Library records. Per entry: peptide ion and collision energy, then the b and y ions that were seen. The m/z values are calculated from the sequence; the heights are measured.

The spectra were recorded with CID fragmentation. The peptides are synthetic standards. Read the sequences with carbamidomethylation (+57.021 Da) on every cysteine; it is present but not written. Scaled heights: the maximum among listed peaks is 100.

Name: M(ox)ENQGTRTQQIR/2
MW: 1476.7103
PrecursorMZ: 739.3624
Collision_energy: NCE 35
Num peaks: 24
288.203 2 y2
391.128 4 b3
416.262 3 y3
417.182 1 b7²⁺
467.706 1 b8²⁺
480.273 2 y8²⁺
519.187 5 b4
544.302 11 y9²⁺
544.320 11 y4
595.765 8 b10²⁺
601.323 100 y10²⁺
645.368 11 y5
652.307 5 b11²⁺
665.845 8 y11²⁺
677.256 5 b6
833.357 3 b7
902.517 1 y7
934.405 3 b8
959.538 1 y8
1062.463 6 b9
1190.522 1 b10
1201.640 1 y10
1303.606 18 b11
1330.682 1 y11

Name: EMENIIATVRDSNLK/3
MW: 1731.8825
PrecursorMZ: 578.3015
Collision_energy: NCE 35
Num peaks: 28
231.140 1 y4²⁺
260.197 9 y2
261.090 2 b2
288.653 1 y5²⁺
366.704 3 y6²⁺
374.240 1 y3
390.133 1 b3
416.238 2 y7²⁺
461.272 8 y4
466.762 14 y8²⁺
502.280 50 y9²⁺
504.176 2 b4
558.822 100 y10²⁺
615.364 10 y11²⁺
617.260 2 b5
636.816 3 b11²⁺
672.386 12 y12²⁺
680.332 3 b12²⁺
730.344 2 b6
732.400 1 y6
736.907 11 y13²⁺
737.354 7 b13²⁺
793.896 2 b14²⁺
801.381 4 b7
802.427 2 y14²⁺
902.429 1 b8
932.516 1 y8
1343.764 1 y12

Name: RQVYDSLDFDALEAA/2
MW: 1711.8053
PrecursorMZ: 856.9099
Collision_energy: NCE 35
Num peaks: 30
285.167 1 b2
290.135 2 y3
384.235 2 b3
403.219 2 y4
474.256 1 y5
489.238 1 b8²⁺
547.299 4 b4
562.772 2 b9²⁺
589.283 2 y6
620.286 6 b10²⁺
655.804 30 b11²⁺
662.326 9 b5
712.346 32 b12²⁺
736.351 4 y7
749.358 5 b6
776.868 99 b13²⁺
812.386 100 b14²⁺
862.442 10 b7
964.462 1 y9
977.469 13 b8
1051.494 2 y10
1124.537 16 b9
1166.521 1 y11
1239.564 11 b10
1310.601 19 b11
1329.584 2 y12
1423.685 21 b12
1428.653 1 y13
1552.728 2 b13
1623.765 1 b14